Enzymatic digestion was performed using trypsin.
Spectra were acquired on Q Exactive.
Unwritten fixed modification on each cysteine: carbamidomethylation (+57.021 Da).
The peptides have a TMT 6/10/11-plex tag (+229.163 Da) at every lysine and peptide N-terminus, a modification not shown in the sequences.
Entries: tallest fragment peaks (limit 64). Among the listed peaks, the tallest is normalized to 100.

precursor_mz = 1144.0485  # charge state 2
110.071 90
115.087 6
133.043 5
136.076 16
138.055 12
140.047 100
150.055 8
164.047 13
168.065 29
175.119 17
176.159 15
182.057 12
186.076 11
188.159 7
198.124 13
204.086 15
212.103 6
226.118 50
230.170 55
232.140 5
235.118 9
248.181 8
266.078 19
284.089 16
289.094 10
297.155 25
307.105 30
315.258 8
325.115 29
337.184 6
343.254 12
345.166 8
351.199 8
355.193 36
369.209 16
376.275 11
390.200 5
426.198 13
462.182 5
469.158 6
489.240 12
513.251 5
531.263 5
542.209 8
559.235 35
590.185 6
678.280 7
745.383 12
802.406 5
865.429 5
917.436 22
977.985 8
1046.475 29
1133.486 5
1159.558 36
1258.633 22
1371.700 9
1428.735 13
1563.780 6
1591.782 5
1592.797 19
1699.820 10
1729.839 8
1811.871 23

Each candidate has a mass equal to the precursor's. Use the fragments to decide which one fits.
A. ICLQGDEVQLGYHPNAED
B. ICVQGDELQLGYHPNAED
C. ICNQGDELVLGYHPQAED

It's C: ICNQGDELVLGYHPQAED.

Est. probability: 99%
Assignments:
110.071 immonium H
133.043 immonium C(cam)
136.076 immonium Y
230.170 cleaved tag
297.155 int PQA
315.258 a1+
343.254 b1+
426.198 int PQAE
462.182 y4+
542.209 y5-NH3+
559.235 y5+
678.280 y6-H2O+
745.383 b4+
802.406 b5+
917.436 b6+
1046.475 b7+
1159.558 b8+
1258.633 b9+
1371.700 b10+
1428.735 b11+
1591.782 b12+